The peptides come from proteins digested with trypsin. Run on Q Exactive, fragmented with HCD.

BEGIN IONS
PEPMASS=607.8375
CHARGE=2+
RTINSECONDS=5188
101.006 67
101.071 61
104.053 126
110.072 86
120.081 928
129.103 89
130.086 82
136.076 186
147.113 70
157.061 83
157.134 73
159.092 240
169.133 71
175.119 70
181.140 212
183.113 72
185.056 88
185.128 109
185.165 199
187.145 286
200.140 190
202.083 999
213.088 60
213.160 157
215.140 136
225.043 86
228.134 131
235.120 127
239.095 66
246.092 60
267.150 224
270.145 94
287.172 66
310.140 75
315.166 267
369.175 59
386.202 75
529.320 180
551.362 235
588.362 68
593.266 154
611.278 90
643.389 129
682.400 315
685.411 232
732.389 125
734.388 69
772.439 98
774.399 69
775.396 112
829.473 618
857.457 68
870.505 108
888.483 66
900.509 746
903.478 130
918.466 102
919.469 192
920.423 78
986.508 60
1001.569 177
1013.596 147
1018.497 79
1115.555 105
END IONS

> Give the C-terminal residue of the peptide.
Arginine, symbol R.

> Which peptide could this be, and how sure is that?
SNIAFMGTLVR(+6)
Match probability: 0.99

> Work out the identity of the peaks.
b2: 202.083
Imm-F: 120.081
y8: 900.509
y7: 829.473
y6: 682.400
internal TL-CO: 187.145
b3: 315.166
y5: 551.362
y1: 181.140
internal LV-CO: 185.165
internal NI-CO: 200.140
internal LV: 213.160
y9: 1013.596
internal TL: 215.140
internal NI: 228.134
Imm-M: 104.053
internal IA: 185.128
b2-NH3: 185.056
b4: 386.202
internal IA-CO: 157.134
a3: 287.172
b4-NH3: 369.175